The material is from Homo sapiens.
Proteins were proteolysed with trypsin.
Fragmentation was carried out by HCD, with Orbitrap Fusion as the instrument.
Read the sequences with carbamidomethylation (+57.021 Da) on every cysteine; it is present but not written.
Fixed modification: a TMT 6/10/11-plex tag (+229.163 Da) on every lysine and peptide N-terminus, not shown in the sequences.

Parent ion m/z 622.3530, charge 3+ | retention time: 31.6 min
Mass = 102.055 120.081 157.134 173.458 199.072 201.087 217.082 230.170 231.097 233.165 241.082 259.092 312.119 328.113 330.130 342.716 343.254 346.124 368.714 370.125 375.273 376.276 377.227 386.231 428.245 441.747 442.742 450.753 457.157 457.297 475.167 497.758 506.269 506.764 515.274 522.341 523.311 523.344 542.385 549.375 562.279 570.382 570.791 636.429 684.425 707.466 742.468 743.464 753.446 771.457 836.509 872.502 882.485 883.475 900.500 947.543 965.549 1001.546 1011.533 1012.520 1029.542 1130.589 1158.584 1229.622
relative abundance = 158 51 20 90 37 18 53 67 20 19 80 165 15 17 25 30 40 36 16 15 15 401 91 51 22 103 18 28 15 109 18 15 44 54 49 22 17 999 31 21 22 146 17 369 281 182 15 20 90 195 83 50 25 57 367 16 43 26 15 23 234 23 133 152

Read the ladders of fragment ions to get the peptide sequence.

For precursor m/z 622.3530 and charge 3+: neutral mass 1864.037 Da.

The y series is read from the C-terminus and starts from water plus a proton (19.018):
y1 376.276: +357.258 = K(+229.16)
y2 523.344: +147.068 = F
y3 636.429: +113.085 = L/I
y4 707.466: +71.037 = A
y5 836.509: +129.043 = E
y6 965.549: +129.040 = E
Mass difference, last y ion to MH+: 899.50 = a gap, left open

Start at 1.007 (a proton) and follow the b series from the N-terminus:
b1 343.254: +342.247 = L/I with the terminal +229.16
b2 457.297: +114.043 = N
b3 570.382: +113.085 = L/I
b4 684.425: +114.043 = N
b5 771.457: +87.032 = S
b6 900.500: +129.043 = E
b7 1029.542: +129.042 = E
b8 1158.584: +129.042 = E
b9 1229.622: +71.038 = A
Delta mass, final b ion to full peptide (MH+ minus water): 617.41 = a gap, left open

We match the spectrum to INLNSEEEALFK, calculated mass 1864.035 Da. The steps do not tell L from I, so the letters chosen there are not shown by the ladders.

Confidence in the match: confident
Annotated peaks: 102.055: E immonium; 120.081: F immonium; 199.072: SE-18 internal; 201.087: EA internal; 217.082: SE internal; 230.170: intact tag; 231.097: EE-28 internal; 241.082: EE-18 internal; 259.092: EE internal; 312.119: EEA-18 internal; 328.113: SEE-18 internal; 330.130: EEA internal; 343.254: b1; 346.124: SEE internal; 376.276: y1; 457.297: b2; 475.167: SEEE internal; 523.344: y2; 542.385: a3; 570.382: b3; 636.429: y3; 684.425: b4; 707.466: y4; 743.464: a5; 753.446: b5-18; 771.457: b5; 836.509: y5; 872.502: a6; 882.485: b6-18; 883.475: b6-17; 900.500: b6; 947.543: y6-18; 965.549: y6; 1001.546: a7; 1011.533: b7-18; 1012.520: b7-17; 1029.542: b7; 1130.589: a8; 1158.584: b8; 1229.622: b9